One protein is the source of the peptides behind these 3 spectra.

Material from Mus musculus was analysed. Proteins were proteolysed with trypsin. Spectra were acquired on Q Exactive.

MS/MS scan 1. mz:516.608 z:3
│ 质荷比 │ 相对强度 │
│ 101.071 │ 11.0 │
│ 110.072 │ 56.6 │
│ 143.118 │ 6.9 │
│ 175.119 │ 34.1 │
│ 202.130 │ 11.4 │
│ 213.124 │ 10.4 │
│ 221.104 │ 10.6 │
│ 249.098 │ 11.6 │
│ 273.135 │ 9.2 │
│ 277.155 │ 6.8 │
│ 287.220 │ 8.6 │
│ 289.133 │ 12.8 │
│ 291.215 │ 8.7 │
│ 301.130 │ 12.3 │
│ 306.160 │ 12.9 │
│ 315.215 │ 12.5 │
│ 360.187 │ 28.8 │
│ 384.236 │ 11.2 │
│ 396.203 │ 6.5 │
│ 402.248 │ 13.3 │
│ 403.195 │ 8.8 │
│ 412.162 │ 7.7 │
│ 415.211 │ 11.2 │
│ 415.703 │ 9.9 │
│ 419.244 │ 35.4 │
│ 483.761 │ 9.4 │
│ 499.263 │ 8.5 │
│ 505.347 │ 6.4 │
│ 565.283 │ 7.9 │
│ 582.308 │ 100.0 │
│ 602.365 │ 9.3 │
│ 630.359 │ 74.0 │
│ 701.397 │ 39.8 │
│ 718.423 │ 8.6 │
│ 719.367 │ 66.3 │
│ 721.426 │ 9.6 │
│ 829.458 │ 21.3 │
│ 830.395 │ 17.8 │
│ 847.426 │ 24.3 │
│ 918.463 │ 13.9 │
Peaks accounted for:
* 175.119 = y1
* 306.160 = y2
* 419.244 = y3
* 582.308 = y4
* 719.367 = y5
* 360.187 = y5²⁺
* 847.426 = y6
* 918.463 = y7
* 202.130 = b1
* 315.215 = b2
* 402.248 = b3
* 630.359 = b5
* 701.397 = b6
* 829.458 = b7
* 483.761 = b8²⁺
* 289.133 = y2-NH3
* 830.395 = y6-NH3
* 415.703 = y6-NH3²⁺
* 384.236 = b3-H2O
* 499.263 = b4-H2O
* 287.220 = a2
* 602.365 = a5
* 273.135 = internal-HY-CO
* 277.155 = internal-YL
* 301.130 = internal-HY
* 101.071 = Imm-Q
* 110.072 = Imm-H
Peptide matches:
#1 [iTRAQ4plex]-GISDLAQHYLMR (confident, 99%)

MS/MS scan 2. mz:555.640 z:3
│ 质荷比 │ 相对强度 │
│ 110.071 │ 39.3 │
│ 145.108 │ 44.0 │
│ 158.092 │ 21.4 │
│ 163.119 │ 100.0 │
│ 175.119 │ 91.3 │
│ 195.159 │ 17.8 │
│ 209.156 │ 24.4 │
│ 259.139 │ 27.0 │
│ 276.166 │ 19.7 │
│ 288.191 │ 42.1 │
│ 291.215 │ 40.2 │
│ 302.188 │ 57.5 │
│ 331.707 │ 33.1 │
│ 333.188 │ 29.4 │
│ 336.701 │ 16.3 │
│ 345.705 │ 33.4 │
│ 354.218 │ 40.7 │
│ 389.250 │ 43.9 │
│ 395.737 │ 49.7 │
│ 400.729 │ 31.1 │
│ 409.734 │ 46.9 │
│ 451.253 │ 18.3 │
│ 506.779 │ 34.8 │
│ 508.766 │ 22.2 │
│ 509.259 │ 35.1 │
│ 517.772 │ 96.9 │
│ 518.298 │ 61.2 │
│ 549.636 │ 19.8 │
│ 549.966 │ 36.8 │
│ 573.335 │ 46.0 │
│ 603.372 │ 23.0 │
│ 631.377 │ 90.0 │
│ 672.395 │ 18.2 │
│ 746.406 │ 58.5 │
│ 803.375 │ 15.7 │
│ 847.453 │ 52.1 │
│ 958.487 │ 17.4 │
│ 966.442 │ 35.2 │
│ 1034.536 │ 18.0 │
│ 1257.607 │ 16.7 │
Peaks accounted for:
* 175.119 = y1
* 276.166 = y2
* 389.250 = y3
* 518.298 = y4
* 631.377 = y5
* 746.406 = y6
* 847.453 = y7
* 209.156 = b1²⁺
* 603.372 = b3
* 302.188 = b3²⁺
* 345.705 = b4²⁺
* 409.734 = b5²⁺
* 1034.536 = b7
* 517.772 = b7²⁺
* 158.092 = y1-NH3
* 259.139 = y2-NH3
* 958.487 = y8-NH3
* 672.395 = b4-H2O
* 336.701 = b4-H2O²⁺
* 400.729 = b5-H2O²⁺
* 451.253 = b6-H2O²⁺
* 508.766 = b7-H2O²⁺
* 509.259 = b7-NH3²⁺
* 549.636 = precursor-H2O³⁺
* 549.966 = precursor-NH3³⁺
* 145.108 = whole tag
Peptide matches:
#1 [iTRAQ4plex]-K[iTRAQ4plex]GESQTDIEITR (confident, 99%)

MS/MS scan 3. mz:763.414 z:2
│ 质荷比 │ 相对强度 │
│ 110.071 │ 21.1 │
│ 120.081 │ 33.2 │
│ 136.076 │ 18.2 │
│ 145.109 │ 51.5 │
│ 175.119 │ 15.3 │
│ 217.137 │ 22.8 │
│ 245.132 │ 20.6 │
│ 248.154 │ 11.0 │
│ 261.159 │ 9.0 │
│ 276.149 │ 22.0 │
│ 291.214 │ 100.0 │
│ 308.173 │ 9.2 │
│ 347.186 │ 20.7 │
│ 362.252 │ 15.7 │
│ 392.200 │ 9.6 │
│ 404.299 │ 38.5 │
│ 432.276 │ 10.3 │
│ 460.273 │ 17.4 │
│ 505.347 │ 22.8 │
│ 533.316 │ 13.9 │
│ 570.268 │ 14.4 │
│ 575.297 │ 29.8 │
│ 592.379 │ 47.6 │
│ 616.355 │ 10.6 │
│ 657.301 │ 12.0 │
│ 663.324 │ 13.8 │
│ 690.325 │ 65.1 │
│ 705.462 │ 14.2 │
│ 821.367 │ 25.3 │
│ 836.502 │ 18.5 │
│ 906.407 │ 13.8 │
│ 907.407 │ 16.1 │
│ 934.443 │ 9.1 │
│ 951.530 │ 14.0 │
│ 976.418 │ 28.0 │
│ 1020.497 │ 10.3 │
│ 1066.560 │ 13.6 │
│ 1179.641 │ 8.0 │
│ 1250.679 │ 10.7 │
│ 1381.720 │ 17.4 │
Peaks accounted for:
* 291.214 = y1
* 404.299 = y2
* 505.347 = y3
* 592.379 = y4
* 705.462 = y5
* 836.502 = y6
* 951.530 = y7
* 1066.560 = y8
* 1179.641 = y9
* 1250.679 = y10
* 276.149 = b1
* 347.186 = b2
* 460.273 = b3
* 575.297 = b4
* 690.325 = b5
* 821.367 = b6
* 934.443 = b7
* 248.154 = a1
* 432.276 = a3
* 217.137 = internal-MI-CO
* 245.132 = internal-MI
* 145.109 = whole tag
Peptide matches:
#1 [iTRAQ4plex]-MALDDMISTLK[iTRAQ4plex] (confident, 99%)

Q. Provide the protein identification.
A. T-complex protein 1 subunit gamma (Cct3, P80318).

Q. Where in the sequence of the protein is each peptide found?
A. MALDDMISTLK (128-138), KGESQTDIEITR (249-260), GISDLAQHYLMR (295-306).

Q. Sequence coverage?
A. That is 35 of 545 residues, so 6%.